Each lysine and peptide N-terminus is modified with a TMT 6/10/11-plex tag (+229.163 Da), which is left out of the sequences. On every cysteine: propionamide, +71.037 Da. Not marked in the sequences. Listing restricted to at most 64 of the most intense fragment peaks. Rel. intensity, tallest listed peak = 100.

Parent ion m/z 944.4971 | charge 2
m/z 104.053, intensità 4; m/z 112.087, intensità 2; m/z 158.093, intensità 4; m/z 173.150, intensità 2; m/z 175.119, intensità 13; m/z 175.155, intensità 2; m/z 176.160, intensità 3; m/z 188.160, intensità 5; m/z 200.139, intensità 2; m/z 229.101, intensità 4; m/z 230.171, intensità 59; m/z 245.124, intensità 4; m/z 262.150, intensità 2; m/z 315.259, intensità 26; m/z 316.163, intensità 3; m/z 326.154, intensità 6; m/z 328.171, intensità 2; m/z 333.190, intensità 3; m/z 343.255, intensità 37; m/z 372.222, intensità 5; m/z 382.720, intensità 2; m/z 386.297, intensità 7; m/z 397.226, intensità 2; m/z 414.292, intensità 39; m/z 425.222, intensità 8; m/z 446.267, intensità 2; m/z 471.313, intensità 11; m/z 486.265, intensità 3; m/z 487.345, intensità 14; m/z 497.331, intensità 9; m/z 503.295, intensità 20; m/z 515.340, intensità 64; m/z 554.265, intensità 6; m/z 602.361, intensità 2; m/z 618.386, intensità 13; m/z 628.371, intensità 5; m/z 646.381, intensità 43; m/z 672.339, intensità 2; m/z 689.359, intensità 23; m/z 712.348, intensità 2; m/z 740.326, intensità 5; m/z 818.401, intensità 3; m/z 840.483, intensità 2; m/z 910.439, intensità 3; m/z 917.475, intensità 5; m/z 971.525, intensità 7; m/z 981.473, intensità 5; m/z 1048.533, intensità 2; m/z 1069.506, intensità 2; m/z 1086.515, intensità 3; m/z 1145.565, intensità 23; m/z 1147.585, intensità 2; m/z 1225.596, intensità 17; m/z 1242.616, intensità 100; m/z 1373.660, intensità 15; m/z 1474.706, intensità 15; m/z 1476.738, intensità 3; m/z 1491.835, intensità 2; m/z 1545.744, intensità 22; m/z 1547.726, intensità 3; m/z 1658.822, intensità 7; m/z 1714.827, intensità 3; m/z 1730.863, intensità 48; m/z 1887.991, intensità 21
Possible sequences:
- LATMPPMVEGEGLASR | 99%
Modifications: only the fixed ones
Chemical formula: C78[13C]4H139N20[15N]O25S2
Monoisotopic mass: 1886.9797 Da
Precursor error: -0.0 ppm
Intensity explained: 84%
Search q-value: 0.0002
Source protein: Ankyrin-2 (Ank2, Q8C8R3)
Position in protein: 1014-1029
Assignments: 104.053: Imm-M, 112.087: Imm-R-NH3, 158.093: y1-NH3, 175.119: y1, 229.101: internal MP, 230.171: intact tag, 245.124: y2-NH3, 262.150: y2, 315.259: a1, 316.163: y3-NH3, 326.154: internal MPP, 328.171: internal PMV, 333.190: y3, 343.255: b1, 386.297: a2, 414.292: b2, 425.222: internal PPMV, 486.265: y5-NH3, 487.345: a3, 497.331: b3-H2O, 503.295: y5, 515.340: b3, 554.265: internal PPMVE, 618.386: a4, 628.371: b4-H2O, 646.381: b4, 672.339: y7-NH3, 689.359: y7, 818.401: y8, 840.483: b6, 917.475: y9, 971.525: b7, 1145.565: y11, 1225.596: y12-NH3, 1242.616: y12, 1373.660: y13, 1474.706: y14, 1545.744: y15, 1887.991: parent

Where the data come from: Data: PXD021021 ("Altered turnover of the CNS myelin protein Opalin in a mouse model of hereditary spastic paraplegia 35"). Sample: Mus musculus. Proteins were digested with trypsin. These spectra were measured on LTQ Orbitrap Velos. Processing: isotope clusters collapsed and converted to charge 1; other peaks left as measured.